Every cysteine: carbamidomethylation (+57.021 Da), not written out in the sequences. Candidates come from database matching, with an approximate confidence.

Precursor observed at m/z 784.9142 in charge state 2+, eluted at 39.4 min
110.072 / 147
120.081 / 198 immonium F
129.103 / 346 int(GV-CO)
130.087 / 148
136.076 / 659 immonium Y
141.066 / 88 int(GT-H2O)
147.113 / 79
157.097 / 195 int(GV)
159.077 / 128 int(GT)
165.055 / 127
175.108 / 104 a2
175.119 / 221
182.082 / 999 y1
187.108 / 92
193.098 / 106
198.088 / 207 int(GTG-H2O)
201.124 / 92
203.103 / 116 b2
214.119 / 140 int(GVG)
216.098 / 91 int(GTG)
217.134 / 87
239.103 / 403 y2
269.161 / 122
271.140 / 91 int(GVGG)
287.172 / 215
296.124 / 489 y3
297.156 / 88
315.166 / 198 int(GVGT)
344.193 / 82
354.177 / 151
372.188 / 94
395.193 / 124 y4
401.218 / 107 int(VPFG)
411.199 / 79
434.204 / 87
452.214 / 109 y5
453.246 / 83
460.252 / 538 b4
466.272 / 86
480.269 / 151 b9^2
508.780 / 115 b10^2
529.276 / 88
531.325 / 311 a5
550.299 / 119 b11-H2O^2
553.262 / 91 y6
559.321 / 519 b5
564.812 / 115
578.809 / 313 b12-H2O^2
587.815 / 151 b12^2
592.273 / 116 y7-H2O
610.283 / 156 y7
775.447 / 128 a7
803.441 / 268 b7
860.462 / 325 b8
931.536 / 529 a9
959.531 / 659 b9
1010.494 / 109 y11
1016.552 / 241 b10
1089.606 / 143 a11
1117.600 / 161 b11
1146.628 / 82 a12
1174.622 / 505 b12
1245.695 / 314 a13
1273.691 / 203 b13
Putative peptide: TTTRVPFGVGTGVGGY
Assignment confidence: 99%
Mods: none; Molecular formula: C70H109N19O22; Error: +9.2 ppm; Share of listed intensity explained: 82%; Bond coverage: 12 of 15; Neutral mass: 1567.814 Da

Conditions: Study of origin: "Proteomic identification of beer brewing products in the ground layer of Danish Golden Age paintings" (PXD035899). Recorded for this sample: material: painting ground layer (canvas). Digestion: trypsin. The measurements used Q Exactive HF as the mass spectrometer and HCD for fragmentation.